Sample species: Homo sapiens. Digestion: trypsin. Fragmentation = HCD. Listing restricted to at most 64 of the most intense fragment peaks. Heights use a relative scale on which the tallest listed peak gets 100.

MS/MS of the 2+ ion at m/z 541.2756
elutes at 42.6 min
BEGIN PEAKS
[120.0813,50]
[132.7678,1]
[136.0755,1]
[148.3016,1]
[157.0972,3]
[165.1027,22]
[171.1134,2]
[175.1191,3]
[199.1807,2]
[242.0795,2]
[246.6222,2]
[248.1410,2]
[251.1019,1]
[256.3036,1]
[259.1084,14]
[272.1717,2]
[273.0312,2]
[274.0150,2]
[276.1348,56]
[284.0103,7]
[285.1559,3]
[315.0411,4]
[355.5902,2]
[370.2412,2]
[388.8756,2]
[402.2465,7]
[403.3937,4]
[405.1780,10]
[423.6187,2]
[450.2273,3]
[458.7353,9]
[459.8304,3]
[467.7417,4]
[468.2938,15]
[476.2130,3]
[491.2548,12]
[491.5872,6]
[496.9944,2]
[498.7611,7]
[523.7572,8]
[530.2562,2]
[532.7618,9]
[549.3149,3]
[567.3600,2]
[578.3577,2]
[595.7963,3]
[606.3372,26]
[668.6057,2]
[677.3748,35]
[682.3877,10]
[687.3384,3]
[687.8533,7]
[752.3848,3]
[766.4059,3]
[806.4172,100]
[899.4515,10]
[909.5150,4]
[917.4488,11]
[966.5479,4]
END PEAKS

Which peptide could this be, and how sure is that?
FQQ[+0.9840]AGFNLR
Estimated confidence: 99%

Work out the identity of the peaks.
120.0813 is F immonium; 175.1191 is y1; 248.1410 is a2; 259.1084 is b2-17; 276.1348 is b2; 402.2465 is y3; 405.1780 is b3; 467.7417 is y8(2+); 476.2130 is b4; 532.7618 is p-17(2+); 549.3149 is y4; 606.3372 is y5; 677.3748 is y6; 806.4172 is y7; 917.4488 is y8-17

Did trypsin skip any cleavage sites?
Missed cleavages: none.

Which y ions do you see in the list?
y1, y3, y4, y5, y6, y7 and y8.

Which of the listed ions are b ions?
b2, b3 and b4.